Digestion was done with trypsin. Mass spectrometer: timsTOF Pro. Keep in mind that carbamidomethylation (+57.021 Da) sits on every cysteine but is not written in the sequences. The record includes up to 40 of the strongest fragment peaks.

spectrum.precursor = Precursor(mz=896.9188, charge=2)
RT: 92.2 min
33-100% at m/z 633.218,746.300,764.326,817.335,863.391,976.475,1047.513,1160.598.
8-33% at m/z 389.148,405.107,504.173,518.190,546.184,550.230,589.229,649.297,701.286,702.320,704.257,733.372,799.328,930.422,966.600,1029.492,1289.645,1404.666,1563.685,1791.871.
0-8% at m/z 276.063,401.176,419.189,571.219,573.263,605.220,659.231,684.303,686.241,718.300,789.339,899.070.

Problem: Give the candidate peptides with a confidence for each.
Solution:
1. DLCDELALVDVMEDR (probable)

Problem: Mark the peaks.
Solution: y3+ 419.189; y4+ 550.230; y5+ 649.297; y6+ 764.326; y7+ 863.391; y8+ 976.475; y9+ 1047.513; y10+ 1160.598; y11+ 1289.645; y12+ 1404.666; b3+ 389.148; b4+ 504.173; b5+ 633.218; b6+ 746.300; b7+ 817.335; b8+ 930.422; b9+ 1029.492; y3-H2O+ 401.176; b7-H2O+ 799.328; a5+ 605.220; a7+ 789.339; internal-CD 276.063; internal-CDE 405.107; internal-LCDE 518.190

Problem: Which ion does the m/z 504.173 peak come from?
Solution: The ion observed at m/z 504.173 is b4+. It represents the first 4 residues (DLCD), charge 1+.

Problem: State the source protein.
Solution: L-lactate dehydrogenase (ldhba, A0A8D0CR81, Sander lucioperca), residues 70 to 84.

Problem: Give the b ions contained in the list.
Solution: b3, b4, b5, b6, b7, b8 and b9.